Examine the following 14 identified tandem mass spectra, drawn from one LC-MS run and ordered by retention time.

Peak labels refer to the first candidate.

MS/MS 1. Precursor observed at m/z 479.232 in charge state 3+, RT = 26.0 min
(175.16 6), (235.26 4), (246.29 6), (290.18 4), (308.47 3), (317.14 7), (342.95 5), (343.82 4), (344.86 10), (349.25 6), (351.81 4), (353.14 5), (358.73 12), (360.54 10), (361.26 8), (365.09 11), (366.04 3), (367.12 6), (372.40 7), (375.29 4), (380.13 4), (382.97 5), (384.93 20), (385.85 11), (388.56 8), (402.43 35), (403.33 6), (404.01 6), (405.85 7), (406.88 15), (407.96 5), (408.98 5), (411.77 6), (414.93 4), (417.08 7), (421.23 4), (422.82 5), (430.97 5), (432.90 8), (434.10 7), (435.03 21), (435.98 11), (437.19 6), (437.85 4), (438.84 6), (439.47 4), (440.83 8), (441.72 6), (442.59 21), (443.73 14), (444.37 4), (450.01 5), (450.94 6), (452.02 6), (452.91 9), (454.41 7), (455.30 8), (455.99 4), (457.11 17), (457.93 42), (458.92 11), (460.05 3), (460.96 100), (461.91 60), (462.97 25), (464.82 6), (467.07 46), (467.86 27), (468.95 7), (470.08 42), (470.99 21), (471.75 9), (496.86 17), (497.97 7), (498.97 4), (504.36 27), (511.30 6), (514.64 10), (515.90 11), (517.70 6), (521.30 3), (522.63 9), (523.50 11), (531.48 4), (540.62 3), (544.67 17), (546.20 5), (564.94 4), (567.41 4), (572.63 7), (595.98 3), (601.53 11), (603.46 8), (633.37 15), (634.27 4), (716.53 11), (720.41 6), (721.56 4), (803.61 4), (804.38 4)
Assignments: 467.07 b8^2, 457.93 b8-H2O^2, 402.43 b7^2, 504.36 y4, 633.37 y5, 358.73 b6^2, 716.53 b6, 523.50 y9^2, 601.53 y10^2, 603.46 b5, 720.41 y6, 246.29 y2, 175.16 y1, 375.29 y3, 634.27 y5+i, 803.61 b7, 235.26 b2
Likeliest peptide: AYRPDLSEEEAR, 99%
Chemical formula: C60H94N18O23
Matched intensity: 23%

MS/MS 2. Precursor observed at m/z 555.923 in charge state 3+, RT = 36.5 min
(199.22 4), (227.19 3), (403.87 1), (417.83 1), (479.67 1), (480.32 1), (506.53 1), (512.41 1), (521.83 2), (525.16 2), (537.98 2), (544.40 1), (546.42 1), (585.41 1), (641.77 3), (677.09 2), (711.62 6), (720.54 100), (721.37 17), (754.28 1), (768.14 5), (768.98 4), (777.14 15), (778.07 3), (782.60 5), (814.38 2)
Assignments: 720.54 y12^2, 777.14 y13^2, 199.22 a2, 227.19 b2, 677.09 y11^2
Likeliest peptide: ILSALHGC[Carbamidomethyl]AEC[Carbamidomethyl]FC[Carbamidomethyl]K, 90%
Chemical formula: C70H112N20O21S3
Matched intensity: 67%

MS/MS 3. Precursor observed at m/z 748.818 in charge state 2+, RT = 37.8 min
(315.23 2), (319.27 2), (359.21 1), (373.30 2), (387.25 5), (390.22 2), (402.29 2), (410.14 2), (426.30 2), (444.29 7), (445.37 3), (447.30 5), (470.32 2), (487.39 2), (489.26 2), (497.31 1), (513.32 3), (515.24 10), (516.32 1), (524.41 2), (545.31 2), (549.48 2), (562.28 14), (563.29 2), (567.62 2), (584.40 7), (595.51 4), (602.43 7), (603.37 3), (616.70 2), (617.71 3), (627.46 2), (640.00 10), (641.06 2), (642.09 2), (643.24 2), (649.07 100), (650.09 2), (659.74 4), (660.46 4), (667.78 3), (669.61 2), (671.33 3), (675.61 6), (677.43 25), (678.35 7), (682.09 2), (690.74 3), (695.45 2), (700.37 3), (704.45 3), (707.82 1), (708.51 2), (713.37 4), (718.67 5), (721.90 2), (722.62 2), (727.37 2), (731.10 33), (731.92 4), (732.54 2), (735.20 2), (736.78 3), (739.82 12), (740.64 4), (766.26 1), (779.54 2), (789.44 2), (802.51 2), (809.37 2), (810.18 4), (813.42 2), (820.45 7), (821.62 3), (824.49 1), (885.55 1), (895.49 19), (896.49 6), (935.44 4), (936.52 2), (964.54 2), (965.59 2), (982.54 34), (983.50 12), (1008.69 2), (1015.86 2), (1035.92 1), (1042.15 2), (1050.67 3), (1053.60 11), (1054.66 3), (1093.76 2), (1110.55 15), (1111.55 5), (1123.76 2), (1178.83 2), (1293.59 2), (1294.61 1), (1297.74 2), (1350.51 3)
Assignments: 649.07 y13^2, 982.54 y10, 677.43 y7, 895.49 y9, 1110.55 y12, 562.28 y6, 983.50 y10+i, 739.82 p-H2O^2, 1053.60 y11, 515.24 b5, 640.00 y13-H2O^2, 602.43 b6, 820.45 b8, 444.29 b4, 678.35 y7+i, 584.40 b6-H2O, 896.49 y9+i, 1111.55 y12+i, 447.30 y5, 387.25 b3, 935.44 b9, 713.37 y14^2, 1054.66 y11+i, 603.37 b6+i, 821.62 b8+i, 487.39 a5, 1293.59 b13, 563.29 y6+i, 426.30 b4-H2O, 802.51 b8-H2O, 545.31 y6-NH3, 373.30 y4-NH3, 319.27 y3, 936.52 b9+i, 1294.61 b13+i, 516.32 b5+i
Likeliest peptide: AEWGASFADDGADGK, 99%
Chemical formula: C64H89N17O25
Matched intensity: 67%

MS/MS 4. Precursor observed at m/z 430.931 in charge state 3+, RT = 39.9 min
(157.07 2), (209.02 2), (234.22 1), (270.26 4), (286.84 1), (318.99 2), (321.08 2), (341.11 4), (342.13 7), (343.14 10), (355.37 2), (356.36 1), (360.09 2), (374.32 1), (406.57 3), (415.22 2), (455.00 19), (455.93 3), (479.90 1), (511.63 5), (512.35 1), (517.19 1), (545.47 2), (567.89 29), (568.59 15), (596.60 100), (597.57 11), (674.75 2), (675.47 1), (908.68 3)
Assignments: 596.60 y11^2, 567.89 y10^2, 455.00 y8^2, 511.63 y9^2, 270.26 b3, 908.68 y8, 406.57 y7^2, 157.07 b2
Likeliest peptide: VGLLPHEVIVSK, 99%
Chemical formula: C60H103N15O16
Matched intensity: 68%

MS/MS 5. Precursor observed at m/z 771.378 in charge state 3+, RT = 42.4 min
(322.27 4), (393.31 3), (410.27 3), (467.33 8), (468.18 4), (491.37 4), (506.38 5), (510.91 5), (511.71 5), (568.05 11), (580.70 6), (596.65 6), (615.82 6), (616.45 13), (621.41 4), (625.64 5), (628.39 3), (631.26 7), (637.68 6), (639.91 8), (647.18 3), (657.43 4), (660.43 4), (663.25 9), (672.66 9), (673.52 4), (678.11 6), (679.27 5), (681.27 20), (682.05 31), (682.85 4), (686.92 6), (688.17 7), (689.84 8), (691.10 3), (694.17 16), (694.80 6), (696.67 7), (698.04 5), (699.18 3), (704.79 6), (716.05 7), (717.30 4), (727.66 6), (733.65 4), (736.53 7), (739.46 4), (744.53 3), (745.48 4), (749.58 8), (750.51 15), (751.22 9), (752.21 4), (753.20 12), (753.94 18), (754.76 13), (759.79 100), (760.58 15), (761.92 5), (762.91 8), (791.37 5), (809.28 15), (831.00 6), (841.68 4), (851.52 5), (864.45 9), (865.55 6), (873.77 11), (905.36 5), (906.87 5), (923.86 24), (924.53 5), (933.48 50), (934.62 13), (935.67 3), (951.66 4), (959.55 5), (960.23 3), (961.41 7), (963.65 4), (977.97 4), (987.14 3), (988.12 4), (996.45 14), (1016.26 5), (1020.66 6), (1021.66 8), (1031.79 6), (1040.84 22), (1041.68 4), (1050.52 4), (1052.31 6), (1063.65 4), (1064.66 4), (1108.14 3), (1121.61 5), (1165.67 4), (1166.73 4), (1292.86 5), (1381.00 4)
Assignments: 933.48 y9, 923.86 y19-H2O^2 or y19-NH3^2, 1040.84 y21-H2O^2, 681.27 b14-H2O^2 or y14-NH3^2, 809.28 y17-H2O^2 or y17-NH3^2, 996.45 b21^2, 934.62 y9+i, 616.45 y6-H2O or y13-H2O^2, 568.05 b11^2, 864.45 b8, 749.58 y7 or b7, 1020.66 y10, 865.55 b8+i, 1121.61 y11, 506.38 y4, 322.27 y2, 1063.65 b10, 660.43 b6-H2O, 393.31 y3
Likeliest peptide: LTYATQADAQAGTSPSDGALAFR, 99%
Chemical formula: C99H154N28O36
Matched intensity: 28%

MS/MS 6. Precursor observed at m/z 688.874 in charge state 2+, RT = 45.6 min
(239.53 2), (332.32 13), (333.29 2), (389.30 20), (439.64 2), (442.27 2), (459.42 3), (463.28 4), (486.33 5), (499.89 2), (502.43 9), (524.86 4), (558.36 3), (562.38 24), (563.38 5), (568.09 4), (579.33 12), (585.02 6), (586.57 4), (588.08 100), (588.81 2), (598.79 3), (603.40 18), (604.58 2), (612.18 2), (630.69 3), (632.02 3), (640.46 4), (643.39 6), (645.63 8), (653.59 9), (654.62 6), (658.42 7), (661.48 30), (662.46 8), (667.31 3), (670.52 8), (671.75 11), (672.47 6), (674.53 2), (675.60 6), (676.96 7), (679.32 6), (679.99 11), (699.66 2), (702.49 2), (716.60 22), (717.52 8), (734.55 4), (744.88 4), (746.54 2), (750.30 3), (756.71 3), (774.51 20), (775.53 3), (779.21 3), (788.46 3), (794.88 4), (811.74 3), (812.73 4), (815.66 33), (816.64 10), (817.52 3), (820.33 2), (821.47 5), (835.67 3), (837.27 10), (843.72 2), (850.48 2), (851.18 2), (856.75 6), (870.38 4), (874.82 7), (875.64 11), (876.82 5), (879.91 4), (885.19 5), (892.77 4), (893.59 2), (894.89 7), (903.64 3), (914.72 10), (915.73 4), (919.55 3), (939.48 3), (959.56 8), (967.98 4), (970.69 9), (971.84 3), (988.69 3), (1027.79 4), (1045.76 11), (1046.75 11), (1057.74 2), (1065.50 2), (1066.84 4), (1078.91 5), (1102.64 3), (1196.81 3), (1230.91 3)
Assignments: 588.08 y11^2, 815.66 y8, 661.48 b6, 562.38 b5, 716.60 y7, 774.51 b7, 389.30 y4, 603.40 y6, 332.32 y3, 1045.76 b10, 679.99 p-H2O^2, 875.64 b8, 816.64 y8+i, 914.72 y9, 502.43 y5, 970.69 b9-H2O, 717.52 y7+i, 662.46 b6+i, 643.39 b6-H2O, 563.38 b5+i, 876.82 b8+i, 463.28 b4, 915.73 y9+i, 1230.91 b12, 971.84 b9-H2O+i, 1102.64 b11, 775.53 b7+i, 988.69 b9, 604.58 y6+i
Likeliest peptide: SDPYVVLTIGGQK, 99%
Chemical formula: C62H101N15O20
Matched intensity: 57%

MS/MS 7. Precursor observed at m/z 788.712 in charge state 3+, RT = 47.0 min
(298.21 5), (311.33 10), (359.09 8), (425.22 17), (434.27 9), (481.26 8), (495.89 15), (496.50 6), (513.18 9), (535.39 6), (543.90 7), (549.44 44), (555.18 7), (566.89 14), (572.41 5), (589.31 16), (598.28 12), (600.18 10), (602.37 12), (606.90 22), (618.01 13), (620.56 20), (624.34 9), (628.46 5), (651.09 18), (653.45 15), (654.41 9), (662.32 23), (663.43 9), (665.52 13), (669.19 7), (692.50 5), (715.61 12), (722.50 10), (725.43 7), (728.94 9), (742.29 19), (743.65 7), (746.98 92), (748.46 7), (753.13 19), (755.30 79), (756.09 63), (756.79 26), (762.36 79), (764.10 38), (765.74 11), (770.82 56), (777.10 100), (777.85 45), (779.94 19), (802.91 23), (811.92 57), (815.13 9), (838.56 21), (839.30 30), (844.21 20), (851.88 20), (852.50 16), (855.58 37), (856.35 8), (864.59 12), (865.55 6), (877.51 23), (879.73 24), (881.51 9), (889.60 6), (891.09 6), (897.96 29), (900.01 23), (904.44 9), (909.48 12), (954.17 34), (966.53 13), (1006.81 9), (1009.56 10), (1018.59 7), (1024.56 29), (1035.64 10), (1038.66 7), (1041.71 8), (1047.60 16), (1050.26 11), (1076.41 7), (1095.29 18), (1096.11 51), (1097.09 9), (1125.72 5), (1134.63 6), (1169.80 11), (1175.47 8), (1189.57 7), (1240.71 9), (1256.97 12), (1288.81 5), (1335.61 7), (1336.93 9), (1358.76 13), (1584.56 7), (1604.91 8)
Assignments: 755.30 y13^2, 811.92 y14^2, 549.44 y4, 855.58 b8, 954.17 y17^2, 1024.56 y8, 662.32 y5, 606.90 y10^2, 838.56 b8-NH3, 851.88 b16^2, 620.56 b12^2, 742.29 b7 or b14-H2O^2, 864.59 y7, 434.27 y3, 663.43 y5+i, 1604.91 y14-H2O, 725.43 b7-NH3, 865.55 y7+i, 1134.63 b11-H2O, 628.46 b6, 1125.72 y9
Likeliest peptide: SLEQLGNLPEASTC[Carbamidomethyl]TTLDC[Carbamidomethyl]VR, 99%
Chemical formula: C96H162N28O37S2
Matched intensity: 26%

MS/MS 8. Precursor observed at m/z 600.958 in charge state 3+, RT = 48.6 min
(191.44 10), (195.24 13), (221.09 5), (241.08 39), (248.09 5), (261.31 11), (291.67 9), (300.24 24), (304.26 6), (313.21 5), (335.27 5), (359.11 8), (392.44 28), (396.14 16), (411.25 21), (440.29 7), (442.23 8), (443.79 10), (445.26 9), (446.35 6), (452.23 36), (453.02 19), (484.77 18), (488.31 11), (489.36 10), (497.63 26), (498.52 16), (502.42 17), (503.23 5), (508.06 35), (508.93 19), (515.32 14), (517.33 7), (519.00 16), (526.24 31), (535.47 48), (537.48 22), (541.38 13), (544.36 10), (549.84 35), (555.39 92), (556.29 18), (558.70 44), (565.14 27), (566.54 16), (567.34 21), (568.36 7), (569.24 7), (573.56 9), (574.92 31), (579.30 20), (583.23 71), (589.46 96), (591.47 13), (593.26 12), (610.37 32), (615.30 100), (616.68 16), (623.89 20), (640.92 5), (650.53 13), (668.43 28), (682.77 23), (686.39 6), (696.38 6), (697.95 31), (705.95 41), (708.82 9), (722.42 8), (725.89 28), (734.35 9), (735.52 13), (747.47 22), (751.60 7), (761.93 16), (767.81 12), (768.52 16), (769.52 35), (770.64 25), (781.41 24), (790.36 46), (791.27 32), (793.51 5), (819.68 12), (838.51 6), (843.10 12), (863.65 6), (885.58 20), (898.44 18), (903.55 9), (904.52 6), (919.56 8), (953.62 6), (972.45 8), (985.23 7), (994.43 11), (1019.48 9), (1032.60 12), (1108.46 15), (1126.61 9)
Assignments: 555.39 y5, 790.36 b6, 452.23 b7^2, 769.52 y7, 508.06 b8-H2O^2, 668.43 y6, 392.44 y4, 567.34 b9^2, 623.89 b10^2, 898.44 y8, 556.29 y5+i, 1032.60 b8, 544.36 b4, 903.55 b7, 1126.61 y10, 722.42 y12^2, 904.52 b7+i, 696.38 b11-H2O^2, 335.27 y3
Likeliest peptide: RSNWMDLETIYGSTK, 99%
Chemical formula: C78H121N21O26S
Matched intensity: 23%

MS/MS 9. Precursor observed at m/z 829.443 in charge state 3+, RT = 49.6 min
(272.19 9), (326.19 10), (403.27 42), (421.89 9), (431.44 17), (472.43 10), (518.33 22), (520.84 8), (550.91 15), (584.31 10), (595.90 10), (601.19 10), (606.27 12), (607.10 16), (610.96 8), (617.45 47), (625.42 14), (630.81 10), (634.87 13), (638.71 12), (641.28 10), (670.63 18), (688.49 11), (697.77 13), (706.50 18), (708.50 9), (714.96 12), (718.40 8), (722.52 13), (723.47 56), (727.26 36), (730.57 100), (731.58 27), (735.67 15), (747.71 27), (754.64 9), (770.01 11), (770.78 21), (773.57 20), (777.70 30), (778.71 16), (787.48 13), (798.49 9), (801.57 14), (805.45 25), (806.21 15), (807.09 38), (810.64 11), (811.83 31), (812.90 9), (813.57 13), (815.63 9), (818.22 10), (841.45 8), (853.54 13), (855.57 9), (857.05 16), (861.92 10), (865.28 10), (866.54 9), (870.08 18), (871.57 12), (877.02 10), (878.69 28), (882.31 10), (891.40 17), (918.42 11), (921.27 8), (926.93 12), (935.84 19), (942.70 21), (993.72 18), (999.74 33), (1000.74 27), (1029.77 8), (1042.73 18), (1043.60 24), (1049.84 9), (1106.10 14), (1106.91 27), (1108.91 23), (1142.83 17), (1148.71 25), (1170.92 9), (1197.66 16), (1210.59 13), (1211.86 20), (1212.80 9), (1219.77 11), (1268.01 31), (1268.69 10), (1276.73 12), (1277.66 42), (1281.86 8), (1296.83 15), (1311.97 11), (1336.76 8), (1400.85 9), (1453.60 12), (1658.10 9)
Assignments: 730.57 y6, 617.45 y5, 403.27 y3, 727.26 y14^2, 999.74 y9, 1268.01 y12, 777.70 b7, 878.69 b8, 731.58 y6+i, 1148.71 b11, 518.33 y4, 942.70 y8, 935.84 b19^2, 1042.73 b21^2, 706.50 b6, 891.40 y18^2, 778.71 b7+i, 735.67 b15-H2O^2, 1276.73 b13, 1219.77 b12, 688.49 b6-H2O, 272.19 y2, 1658.10 b17, 855.57 y17^2
Likeliest peptide: FKTESIATGVNAGPNGLVIVDMPR, 99%
Chemical formula: C109H180N30O34S
Matched intensity: 35%

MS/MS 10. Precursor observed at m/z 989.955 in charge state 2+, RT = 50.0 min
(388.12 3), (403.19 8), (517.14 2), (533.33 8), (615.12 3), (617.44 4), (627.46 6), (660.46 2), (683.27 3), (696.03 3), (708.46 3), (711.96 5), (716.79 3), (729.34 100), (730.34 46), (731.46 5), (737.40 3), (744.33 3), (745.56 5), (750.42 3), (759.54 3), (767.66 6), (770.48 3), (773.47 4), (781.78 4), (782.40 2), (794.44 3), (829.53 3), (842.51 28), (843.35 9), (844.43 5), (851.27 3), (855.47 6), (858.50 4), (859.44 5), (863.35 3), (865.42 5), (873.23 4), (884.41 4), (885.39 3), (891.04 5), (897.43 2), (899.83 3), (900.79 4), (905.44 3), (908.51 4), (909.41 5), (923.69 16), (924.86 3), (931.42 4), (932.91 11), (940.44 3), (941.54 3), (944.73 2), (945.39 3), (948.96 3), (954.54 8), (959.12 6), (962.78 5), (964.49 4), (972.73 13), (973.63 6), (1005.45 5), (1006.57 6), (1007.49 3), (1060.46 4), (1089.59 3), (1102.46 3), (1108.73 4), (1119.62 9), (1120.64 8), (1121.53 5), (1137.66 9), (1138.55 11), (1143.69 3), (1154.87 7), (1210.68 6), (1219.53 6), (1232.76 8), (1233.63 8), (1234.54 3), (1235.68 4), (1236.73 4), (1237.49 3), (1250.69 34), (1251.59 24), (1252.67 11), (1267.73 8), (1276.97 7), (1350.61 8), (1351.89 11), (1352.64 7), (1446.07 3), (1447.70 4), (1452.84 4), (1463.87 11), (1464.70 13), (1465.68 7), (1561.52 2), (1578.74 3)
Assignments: 729.34 y6, 730.34 y6+i, 1250.69 b10, 842.51 y7, 1251.59 b10+i, 1463.87 y12, 843.35 y7+i, 1137.66 b9, 1119.62 b9-H2O, 1232.76 b10-H2O, 1350.61 y11, 533.33 y4, 403.19 b3, 859.44 b7, 1235.68 y10, 1236.73 y10+i, 744.33 b6
Likeliest peptide: C[Carbamidomethyl]ELILDDDYLPVNDER, 99%
Chemical formula: C84H131N21O32S
Matched intensity: 44%

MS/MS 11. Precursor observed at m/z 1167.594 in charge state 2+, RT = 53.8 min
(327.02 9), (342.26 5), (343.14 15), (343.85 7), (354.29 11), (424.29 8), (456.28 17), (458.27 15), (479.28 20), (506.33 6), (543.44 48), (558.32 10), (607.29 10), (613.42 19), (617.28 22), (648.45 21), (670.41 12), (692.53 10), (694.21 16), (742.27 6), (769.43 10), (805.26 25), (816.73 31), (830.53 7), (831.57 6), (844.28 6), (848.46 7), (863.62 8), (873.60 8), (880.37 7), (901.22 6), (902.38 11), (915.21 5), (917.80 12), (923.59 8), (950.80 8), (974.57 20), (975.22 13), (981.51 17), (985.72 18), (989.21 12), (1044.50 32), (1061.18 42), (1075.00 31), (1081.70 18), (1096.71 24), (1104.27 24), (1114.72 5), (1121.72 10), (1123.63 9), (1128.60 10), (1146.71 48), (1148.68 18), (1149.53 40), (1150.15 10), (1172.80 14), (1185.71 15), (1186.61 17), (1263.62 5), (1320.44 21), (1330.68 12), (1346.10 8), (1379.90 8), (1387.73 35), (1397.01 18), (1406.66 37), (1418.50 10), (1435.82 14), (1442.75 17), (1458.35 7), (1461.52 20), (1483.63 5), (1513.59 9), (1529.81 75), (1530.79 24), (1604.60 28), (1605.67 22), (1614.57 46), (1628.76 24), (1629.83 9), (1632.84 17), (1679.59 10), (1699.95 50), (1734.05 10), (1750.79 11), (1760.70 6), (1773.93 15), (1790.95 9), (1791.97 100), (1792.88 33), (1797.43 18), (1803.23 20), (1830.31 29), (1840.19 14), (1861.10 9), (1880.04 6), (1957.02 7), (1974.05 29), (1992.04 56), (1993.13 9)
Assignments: 1791.97 b18, 1529.81 y15, 1992.04 b20, 1699.95 y17, 543.44 y5, 1387.73 y13, 1792.88 b18+i, 1974.05 b20-H2O, 1530.79 y15+i, 1628.76 y16, 617.28 b6-H2O, 974.57 y9, 456.28 y4, 343.14 y3, 1773.93 b18-H2O, 1330.68 y12, 607.29 a6, 1993.13 b20+i, 1629.83 y16+i, 873.60 y8, 848.46 a9, 1114.72 b12-H2O, 342.26 b4-NH3
Likeliest peptide: VDGSYIAVAAGQEVTC[Carbamidomethyl]AVSLPAR, 99%
Chemical formula: C100H164N28O34S
Matched intensity: 35%

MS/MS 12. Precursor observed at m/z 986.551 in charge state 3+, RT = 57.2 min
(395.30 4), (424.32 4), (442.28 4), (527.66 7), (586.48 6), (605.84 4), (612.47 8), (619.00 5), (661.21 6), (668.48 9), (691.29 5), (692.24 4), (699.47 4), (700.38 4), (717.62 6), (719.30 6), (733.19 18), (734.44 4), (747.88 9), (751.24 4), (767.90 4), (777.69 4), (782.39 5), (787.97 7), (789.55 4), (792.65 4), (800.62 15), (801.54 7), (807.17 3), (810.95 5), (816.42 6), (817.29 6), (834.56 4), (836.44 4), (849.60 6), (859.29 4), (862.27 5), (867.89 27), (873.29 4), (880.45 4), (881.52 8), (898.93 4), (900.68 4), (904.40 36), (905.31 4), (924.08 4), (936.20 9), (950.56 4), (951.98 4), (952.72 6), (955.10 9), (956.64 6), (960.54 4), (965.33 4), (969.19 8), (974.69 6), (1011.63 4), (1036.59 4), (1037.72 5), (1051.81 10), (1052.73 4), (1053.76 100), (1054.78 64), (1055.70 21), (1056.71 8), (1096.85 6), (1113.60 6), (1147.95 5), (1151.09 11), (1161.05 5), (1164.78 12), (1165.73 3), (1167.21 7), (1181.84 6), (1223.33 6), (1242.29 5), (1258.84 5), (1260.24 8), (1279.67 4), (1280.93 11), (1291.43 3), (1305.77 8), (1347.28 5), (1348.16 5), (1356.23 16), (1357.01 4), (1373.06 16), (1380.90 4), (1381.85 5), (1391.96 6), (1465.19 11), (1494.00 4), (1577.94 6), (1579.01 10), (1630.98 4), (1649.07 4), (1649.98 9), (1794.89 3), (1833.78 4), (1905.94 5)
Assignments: 1053.76 y11, 1054.78 y11+i, 867.89 y25^3, 733.19 b13^2, 800.62 y8, 1051.81 b10, 747.88 y15^2, 668.48 b18^3, 881.52 b8, 612.47 y6, 801.54 y8+i, 1577.94 b14, 1181.84 y12, 956.64 y10, 699.47 y7, 789.55 b14^2, 1494.00 y15, 1380.90 y14, 1630.98 b15-H2O, 1649.07 b15, 1052.73 b10+i
Likeliest peptide: EIDRPAAQVALNWLAQKPGVTSPLVGAR, 99%
Chemical formula: C132H217N39O38
Matched intensity: 39%

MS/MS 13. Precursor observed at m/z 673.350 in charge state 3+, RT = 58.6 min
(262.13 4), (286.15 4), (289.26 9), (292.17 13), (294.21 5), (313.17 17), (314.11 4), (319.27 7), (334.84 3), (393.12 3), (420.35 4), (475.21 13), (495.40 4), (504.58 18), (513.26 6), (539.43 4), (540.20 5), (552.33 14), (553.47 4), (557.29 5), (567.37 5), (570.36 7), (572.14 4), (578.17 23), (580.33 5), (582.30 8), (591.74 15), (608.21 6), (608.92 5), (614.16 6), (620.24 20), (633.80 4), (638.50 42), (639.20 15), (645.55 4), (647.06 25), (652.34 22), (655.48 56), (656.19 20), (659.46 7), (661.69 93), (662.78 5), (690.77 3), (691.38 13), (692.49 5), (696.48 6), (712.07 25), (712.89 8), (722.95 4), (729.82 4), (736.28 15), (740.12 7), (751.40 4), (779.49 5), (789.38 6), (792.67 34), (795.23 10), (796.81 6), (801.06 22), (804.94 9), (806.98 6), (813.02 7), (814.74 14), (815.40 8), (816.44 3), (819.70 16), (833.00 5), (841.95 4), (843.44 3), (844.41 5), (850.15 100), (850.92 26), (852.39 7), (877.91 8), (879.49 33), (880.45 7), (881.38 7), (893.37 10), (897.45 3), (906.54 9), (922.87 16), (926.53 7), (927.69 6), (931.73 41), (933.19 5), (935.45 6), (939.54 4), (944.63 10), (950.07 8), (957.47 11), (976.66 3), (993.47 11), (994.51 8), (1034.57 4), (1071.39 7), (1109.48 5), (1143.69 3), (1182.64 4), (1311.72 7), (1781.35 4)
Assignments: 850.15 b16^2, 655.48 b13-H2O^2, 792.67 y7, 879.49 y8, 712.07 b14-H2O^2, 578.17 y5, 801.06 b15^2, 504.58 b10-H2O^2, 922.87 b18^2, 814.74 y15-H2O^2, 691.38 y6, 993.47 y9, 994.51 y9+i, 880.45 y8+i, 926.53 b9, 570.36 b11^2, 319.27 y3, 557.29 b6, 692.49 y6+i, 262.13 y2
Likeliest peptide: AATEALQQLVNSTLC[Carbamidomethyl]VGSR, 90%
Chemical formula: C83H144N26O30S
Matched intensity: 35%

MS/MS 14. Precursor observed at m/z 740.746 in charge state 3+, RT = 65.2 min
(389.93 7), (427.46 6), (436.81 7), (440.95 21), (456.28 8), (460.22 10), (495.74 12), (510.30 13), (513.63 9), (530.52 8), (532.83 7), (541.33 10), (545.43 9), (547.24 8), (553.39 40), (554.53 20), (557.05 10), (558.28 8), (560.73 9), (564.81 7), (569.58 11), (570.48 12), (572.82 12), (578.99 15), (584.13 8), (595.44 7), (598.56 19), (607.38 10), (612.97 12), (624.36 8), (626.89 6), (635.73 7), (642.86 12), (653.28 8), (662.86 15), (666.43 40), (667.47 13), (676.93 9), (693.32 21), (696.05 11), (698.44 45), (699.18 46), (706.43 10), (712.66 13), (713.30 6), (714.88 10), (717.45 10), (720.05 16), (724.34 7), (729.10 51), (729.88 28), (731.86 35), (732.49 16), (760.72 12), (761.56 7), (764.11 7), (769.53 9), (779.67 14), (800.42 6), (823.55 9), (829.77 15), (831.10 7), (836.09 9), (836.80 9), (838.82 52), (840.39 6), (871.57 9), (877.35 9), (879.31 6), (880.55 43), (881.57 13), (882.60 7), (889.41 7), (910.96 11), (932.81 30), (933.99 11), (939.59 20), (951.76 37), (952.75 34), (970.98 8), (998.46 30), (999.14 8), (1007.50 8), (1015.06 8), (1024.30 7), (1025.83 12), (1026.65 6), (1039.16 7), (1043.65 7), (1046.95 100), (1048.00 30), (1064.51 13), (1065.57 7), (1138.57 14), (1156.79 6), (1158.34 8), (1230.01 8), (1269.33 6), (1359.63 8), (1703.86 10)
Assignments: 1046.95 y19^2, 838.82 y15^2, 880.55 y7, 553.39 y4, 666.43 y5, 951.76 y8, 998.46 y18^2, 932.81 y17^2, 598.56 y10^2, 578.99 b11^2, 1138.57 b11-H2O, 779.67 y6, 881.57 y7+i, 667.47 y5+i, 1064.51 y9, 712.66 b14-H2O^2, 545.43 b5, 513.63 b10^2, 624.36 b6-H2O, 1007.50 b10-H2O, 889.41 y16^2, 532.83 y9^2, 1065.57 y9+i, 635.73 b12^2, 713.30 b7, 1156.79 b11
Likeliest peptide: KPMSTPAIAQMLATILYSKR, 99%
Chemical formula: C99H170N26O27S2
Matched intensity: 38%

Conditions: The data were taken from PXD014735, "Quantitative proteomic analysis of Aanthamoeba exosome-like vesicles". This one is from Acanthamoeba castellanii. Sample details: strain: ATCC 30010; material: extracellular vesicles from culture supernatant; medium: PYG medium (proteose peptone yeast extract glucose); extract: exosome-like vesicle protein, trypsin digest, desalted. Enzyme used for proteolysis: trypsin. The fragmentation method was CID, and the measurements were made on LTQ Orbitrap. Fragment tolerance: 0.5 m/z.